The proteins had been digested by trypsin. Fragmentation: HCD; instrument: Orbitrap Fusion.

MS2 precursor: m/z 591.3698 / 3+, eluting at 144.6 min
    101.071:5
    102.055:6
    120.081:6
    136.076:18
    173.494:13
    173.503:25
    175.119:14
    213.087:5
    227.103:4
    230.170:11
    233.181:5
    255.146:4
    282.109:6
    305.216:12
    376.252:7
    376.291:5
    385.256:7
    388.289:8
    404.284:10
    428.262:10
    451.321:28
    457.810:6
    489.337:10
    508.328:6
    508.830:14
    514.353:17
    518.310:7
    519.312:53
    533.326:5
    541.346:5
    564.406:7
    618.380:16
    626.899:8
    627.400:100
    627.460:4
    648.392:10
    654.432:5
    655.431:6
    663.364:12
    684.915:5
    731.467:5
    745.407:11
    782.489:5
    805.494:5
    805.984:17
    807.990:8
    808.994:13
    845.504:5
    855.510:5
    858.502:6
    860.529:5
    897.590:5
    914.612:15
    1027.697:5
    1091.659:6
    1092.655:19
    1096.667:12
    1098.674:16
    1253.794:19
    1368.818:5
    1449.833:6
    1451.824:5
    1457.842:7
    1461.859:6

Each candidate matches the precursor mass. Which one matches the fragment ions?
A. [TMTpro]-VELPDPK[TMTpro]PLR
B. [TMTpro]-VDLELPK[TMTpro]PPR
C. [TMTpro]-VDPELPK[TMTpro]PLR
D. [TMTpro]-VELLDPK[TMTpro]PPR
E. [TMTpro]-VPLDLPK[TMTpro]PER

Answer: C

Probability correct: 0.99
Fragment assignments: 102.055 = Imm-E, 175.119 = y1, 305.216 = tag ion, 376.291 = a1, 385.256 = y3, 404.284 = b1, 457.810 = y5^2+, 514.353 = y6^2+, 519.312 = b2, 627.400 = y8^2+, 684.915 = y9^2+, 745.407 = b4, 897.590 = y5-NH3, 914.612 = y5, 1027.697 = y6, 1253.794 = y8, 1368.818 = y9